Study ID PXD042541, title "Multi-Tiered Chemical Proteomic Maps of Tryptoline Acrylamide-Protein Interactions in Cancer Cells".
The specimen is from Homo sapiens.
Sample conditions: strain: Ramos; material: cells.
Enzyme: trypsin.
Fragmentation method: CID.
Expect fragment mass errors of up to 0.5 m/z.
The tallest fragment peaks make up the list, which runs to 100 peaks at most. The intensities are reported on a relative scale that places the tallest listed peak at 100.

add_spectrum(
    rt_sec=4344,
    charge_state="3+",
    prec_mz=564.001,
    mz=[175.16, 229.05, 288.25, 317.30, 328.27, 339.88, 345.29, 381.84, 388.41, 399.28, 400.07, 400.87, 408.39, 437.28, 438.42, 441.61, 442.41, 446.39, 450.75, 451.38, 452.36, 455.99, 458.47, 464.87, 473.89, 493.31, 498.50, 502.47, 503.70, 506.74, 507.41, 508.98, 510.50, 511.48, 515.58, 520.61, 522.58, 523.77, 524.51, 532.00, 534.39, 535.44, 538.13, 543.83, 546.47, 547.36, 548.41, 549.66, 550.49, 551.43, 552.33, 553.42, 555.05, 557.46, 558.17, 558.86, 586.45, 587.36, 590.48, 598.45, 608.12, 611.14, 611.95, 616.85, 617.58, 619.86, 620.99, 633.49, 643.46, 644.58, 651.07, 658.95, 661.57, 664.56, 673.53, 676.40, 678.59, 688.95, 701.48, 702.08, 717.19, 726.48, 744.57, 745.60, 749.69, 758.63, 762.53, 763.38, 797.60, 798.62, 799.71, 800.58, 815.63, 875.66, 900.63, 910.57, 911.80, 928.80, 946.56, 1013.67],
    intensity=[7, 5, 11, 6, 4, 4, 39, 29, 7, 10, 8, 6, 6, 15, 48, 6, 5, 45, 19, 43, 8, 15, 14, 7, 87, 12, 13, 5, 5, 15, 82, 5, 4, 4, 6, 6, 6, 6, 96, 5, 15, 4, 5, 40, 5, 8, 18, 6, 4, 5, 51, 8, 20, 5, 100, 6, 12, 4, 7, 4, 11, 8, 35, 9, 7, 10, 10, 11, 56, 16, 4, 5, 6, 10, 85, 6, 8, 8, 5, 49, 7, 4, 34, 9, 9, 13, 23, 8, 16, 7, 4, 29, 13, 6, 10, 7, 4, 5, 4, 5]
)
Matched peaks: 175.16 is y(1); 288.25 is y(2); 345.29 is y(3); 408.39 is y(8)²⁺; 455.99 is y(9)-H2O²⁺; 458.47 is y(4); 473.89 is b(6)²⁺; 524.51 is b(7)²⁺; 534.39 is b(2); 535.44 is b(2) 13C; 543.83 is b(8)-H2O²⁺; 558.17 is precursor-H2O³⁺; 586.45 is y(5); 587.36 is y(5) 13C; 608.12 is b(9)-H2O²⁺; 616.85 is b(9)²⁺; 633.49 is b(3); 643.46 is y(6); 644.58 is y(6) 13C; 664.56 is b(10)-H2O²⁺; 673.53 is b(10)²⁺; 702.08 is b(11)²⁺; 744.57 is y(7); 745.60 is y(7) 13C; 749.69 is b(12)-H2O²⁺; 758.63 is b(12)²⁺; 762.53 is b(4); 763.38 is b(4) 13C; 815.63 is y(8); 875.66 is b(5); 946.56 is b(6)
Leading candidate: [TMTpro]-TQVELATGQLGLR 99%
Mods: a TMTpro tag on the N-terminus; Theoretical neutral mass: 1688.9746 Da; Cleavages seen: 11 of 12; Residues whose order the peaks leave open: T1-Q2